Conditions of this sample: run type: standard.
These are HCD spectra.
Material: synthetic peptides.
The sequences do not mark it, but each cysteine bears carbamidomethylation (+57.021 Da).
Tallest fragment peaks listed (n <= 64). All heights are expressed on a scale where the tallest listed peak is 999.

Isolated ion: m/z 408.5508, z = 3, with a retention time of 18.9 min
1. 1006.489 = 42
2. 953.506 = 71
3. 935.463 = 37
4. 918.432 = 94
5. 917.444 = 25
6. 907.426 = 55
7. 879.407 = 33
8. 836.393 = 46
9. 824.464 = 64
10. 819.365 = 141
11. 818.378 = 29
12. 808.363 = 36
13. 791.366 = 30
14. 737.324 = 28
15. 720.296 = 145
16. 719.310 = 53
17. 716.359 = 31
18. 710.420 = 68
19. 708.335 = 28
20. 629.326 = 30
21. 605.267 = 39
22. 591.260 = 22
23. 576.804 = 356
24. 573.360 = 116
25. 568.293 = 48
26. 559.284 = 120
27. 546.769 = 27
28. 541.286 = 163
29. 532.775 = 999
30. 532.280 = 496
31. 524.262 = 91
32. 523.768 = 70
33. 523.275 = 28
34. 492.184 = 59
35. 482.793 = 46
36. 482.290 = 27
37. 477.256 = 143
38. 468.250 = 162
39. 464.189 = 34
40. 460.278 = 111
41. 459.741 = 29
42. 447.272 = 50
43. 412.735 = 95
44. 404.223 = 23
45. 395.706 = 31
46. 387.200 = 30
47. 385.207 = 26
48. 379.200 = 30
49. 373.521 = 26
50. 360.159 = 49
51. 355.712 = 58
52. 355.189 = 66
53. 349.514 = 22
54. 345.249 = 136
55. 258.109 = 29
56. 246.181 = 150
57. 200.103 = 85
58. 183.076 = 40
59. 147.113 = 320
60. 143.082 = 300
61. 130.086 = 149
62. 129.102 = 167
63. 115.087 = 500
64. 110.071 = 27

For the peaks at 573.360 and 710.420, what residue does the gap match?
Observed 137.060, residue mass 137.059, matched to histidine (H).

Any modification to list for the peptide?
No, none.

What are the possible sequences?
AAQENHIDVVK (prob. 0.99)

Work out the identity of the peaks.
Imm-H at 110.071, a2 at 115.087, y1-H2O at 129.102, y1-NH3 at 130.086, b2 at 143.082, y1 at 147.113, internal-AQ at 200.103, y2 at 246.181, internal-QE at 258.109, y3 at 345.249, y6^2 at 355.712, y7-NH3^2 at 404.223, y7^2 at 412.735, y4 at 460.278, y8-H2O^2 at 468.250, y8^2 at 477.256, y9-H2O^2 at 532.280, y9-NH3^2 at 532.775, y9^2 at 541.286, y10-NH3^2 at 568.293, y5 at 573.360, y10^2 at 576.804, y6 at 710.420, y7 at 824.464, y8 at 953.506

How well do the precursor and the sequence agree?
The mass error is 0.0 ppm, as the calculated m/z is 408.5508.

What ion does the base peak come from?
You are looking at y9-NH3^2 at m/z 532.775, which corresponds to the last 9 residues (QENHIDVVK), charge 2+ after loss of ammonia.